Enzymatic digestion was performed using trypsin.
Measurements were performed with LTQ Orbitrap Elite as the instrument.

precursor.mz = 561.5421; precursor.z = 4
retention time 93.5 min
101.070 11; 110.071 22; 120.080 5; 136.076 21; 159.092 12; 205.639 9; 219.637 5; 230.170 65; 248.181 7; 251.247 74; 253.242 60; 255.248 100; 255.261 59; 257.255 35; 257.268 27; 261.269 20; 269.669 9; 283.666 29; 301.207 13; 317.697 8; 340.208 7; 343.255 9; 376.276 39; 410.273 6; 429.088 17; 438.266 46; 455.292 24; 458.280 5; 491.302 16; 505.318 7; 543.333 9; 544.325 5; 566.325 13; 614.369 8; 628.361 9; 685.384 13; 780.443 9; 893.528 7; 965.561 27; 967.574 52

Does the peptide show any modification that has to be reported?
Yes, a TMT 6/10/11-plex tag on the N-terminus and a TMT 6/10/11-plex tag on K15.

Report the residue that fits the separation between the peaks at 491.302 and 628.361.
Observed 137.059, residue mass 137.059, matched to histidine (H).

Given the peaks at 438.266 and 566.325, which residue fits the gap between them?
Spacing 128.059 -> glutamine (Q), residue mass 128.059.

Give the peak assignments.
101.07 (imm Q), 110.07 (imm H), 136.08 (imm Y), 159.09 (imm W), 219.64 (b2(2+)), 230.17 (cleaved tag), 283.67 (b3(2+)), 301.21 (b1), 340.21 (b4(2+)), 376.28 (y1), 410.27 (a2), 438.27 (b2), 491.30 (y2), 566.33 (b3), 628.36 (y3), 685.38 (y4)

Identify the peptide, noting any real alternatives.
(tmt)-AHQLVMEGYNWGHDK(tmt)
Probability correct: 0.99

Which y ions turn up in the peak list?
y1, y2, y3 and y4.

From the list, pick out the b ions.
b1, b2, b3 and b4.